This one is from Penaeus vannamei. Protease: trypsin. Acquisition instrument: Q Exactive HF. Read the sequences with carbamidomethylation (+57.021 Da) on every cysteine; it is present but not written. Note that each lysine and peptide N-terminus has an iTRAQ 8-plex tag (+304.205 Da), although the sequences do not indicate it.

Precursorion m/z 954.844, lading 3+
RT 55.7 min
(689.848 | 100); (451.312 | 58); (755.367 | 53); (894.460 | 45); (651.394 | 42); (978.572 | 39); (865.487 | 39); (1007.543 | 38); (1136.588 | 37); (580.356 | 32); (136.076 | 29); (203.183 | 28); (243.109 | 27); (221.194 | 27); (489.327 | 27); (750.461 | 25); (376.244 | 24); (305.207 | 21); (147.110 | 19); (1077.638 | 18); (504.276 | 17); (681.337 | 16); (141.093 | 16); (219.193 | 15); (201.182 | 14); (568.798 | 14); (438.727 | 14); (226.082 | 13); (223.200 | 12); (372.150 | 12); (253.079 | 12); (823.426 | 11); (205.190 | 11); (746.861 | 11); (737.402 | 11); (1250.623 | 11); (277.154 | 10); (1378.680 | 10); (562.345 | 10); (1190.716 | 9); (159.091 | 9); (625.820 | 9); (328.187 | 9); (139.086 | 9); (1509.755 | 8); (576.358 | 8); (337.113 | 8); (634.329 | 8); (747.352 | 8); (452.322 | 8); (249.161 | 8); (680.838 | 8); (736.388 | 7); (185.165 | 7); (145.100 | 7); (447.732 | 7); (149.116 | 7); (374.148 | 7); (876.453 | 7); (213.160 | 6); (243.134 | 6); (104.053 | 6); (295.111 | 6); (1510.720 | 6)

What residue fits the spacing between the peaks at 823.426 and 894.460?
The residue matching the gap of 71.034 is alanine (A), residue mass 71.037.

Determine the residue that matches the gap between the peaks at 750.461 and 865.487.
Here the gap is 115.026, a match for aspartate (D) with its residue mass of 115.027.

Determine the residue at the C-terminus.
That is lysine (K).

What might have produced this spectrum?
- ALSCSALENQMYLVIDVAEK: 99%

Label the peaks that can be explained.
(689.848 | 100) ?; (451.312 | 58) y1; (755.367 | 53) ?; (894.460 | 45) b6; (651.394 | 42) y3; (978.572 | 39) y6; (865.487 | 39) y5; (1007.543 | 38) b7; (1136.588 | 37) b8; (580.356 | 32) y2; (136.076 | 29) imm. Y; (203.183 | 28) ?; (243.109 | 27) int NQ; (221.194 | 27) ?; (489.327 | 27) b2; (750.461 | 25) y4; (376.244 | 24) b1; (305.207 | 21) ?; (147.110 | 19) ?; (1077.638 | 18) y7; (504.276 | 17) ?; (681.337 | 16) ?; (141.093 | 16) ?; (219.193 | 15) ?; (201.182 | 14) ?; (568.798 | 14) ?; (438.727 | 14) ?; (226.082 | 13) ?; (223.200 | 12) ?; (372.150 | 12) int ENQ; (253.079 | 12) ?; (823.426 | 11) b5; (205.190 | 11) ?; (746.861 | 11) ?; (737.402 | 11) ?; (1250.623 | 11) b9; (277.154 | 10) int YL; (1378.680 | 10) b10; (562.345 | 10) y2-H2O; (1190.716 | 9) y8; (159.091 | 9) ?; (625.820 | 9) ?; (328.187 | 9) int VID; (139.086 | 9) ?; (1509.755 | 8) ?; (576.358 | 8) b3; (337.113 | 8) ?; (634.329 | 8) ?; (747.352 | 8) ?; (452.322 | 8) ?; (249.161 | 8) ?; (680.838 | 8) ?; (736.388 | 7) b4; (185.165 | 7) int LV-CO; (145.100 | 7) ?; (447.732 | 7) ?; (149.116 | 7) ?; (374.148 | 7) int NQM; (876.453 | 7) b6-H2O; (213.160 | 6) int LV; (243.134 | 6) int LE; (104.053 | 6) imm. M; (295.111 | 6) int MY; (1510.720 | 6) ?

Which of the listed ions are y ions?
y1, y2, y3, y4, y5, y6, y7 and y8.

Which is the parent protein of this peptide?
Putative vanin-like protein 1 (C7M84_010295, A0A3R7Q8P6), residues 147 to 166.

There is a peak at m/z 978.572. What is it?
Ion: y6. m/z: 978.572. Corresponds to the last 6 residues (IDVAEK), charge 1+.

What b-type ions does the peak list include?
b1, b2, b3, b4, b5, b6, b7, b8, b9 and b10.